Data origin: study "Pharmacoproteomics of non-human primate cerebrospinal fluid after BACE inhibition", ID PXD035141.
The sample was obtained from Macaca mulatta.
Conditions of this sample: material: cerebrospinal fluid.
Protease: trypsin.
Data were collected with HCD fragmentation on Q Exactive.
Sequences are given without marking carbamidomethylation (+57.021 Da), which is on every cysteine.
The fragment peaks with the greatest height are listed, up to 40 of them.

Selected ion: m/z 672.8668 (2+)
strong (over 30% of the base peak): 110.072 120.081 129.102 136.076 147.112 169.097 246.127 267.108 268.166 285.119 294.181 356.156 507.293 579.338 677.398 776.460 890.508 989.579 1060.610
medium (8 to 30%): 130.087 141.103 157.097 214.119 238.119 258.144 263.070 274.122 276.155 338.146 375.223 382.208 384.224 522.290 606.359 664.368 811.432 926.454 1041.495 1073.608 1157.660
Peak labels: 147.112 -> y1 | 294.181 -> y2 | 507.293 -> y4 | 606.359 -> y5 | 677.398 -> y6 | 776.460 -> y7 | 890.508 -> y8 | 989.579 -> y9 | 1060.610 -> y10 | 1157.660 -> y11 | 579.338 -> y11 2+ | 285.119 -> b3 | 356.156 -> b4 | 129.102 -> y1-H2O | 130.087 -> y1-NH3 | 522.290 -> y10-NH3 2+ | 267.108 -> b3-H2O | 338.146 -> b4-H2O | 141.103 -> internal-PA-CO | 169.097 -> internal-PA | 214.119 -> internal-VN | 268.166 -> internal-PAV | 382.208 -> internal-PAVN | 384.224 -> internal-AVNV | 120.081 -> Imm-F
Proposed sequence: (carb)-GSPAVNVAVNVFK, probability 0.85
Chemical formula: C60H97N17O18 | Mass error: -0.5 ppm | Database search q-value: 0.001 | Neutral mass: 1343.719 Da